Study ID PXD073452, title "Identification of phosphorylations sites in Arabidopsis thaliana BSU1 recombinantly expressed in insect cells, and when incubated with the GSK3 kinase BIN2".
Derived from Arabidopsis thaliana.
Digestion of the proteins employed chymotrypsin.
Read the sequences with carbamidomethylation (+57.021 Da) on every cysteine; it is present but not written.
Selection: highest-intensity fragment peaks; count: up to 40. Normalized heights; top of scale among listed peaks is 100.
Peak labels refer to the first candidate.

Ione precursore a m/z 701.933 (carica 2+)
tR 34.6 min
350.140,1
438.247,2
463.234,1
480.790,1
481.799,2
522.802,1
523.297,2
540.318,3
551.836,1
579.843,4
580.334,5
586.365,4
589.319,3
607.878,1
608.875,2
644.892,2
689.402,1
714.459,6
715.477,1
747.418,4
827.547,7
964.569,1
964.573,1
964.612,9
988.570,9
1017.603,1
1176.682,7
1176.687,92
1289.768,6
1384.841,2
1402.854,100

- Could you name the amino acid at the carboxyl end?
  L/I = leucine or isoleucine.

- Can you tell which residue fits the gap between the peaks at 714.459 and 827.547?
  Observed 113.088, residue mass 113.084, matched to leucine or isoleucine (L/I).

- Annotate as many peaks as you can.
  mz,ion
586.365,y5
714.459,y6 +K
827.547,y7 +I
964.612,y8 +H
540.318,y9++ +D
1176.687,y10 +P
1289.768,y11 +I
689.402,b6
607.878,b10++
579.843,y10-H2O++
580.334,y10-NH3++
1402.854,prec
463.234,int. IPDH

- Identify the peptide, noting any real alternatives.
  #1 LIPDHIKRQLGL [very high]

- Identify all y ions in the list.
  y5, y6, y7, y8, y9, y10 and y11.

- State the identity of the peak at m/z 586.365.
  It is y5 at m/z 586.365: the last 5 residues (RQLGL), charge 1+.

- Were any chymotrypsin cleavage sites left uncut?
  Missed cleavages: 2; C-terminal to L1 and L10.

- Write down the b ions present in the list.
  b6 and b10.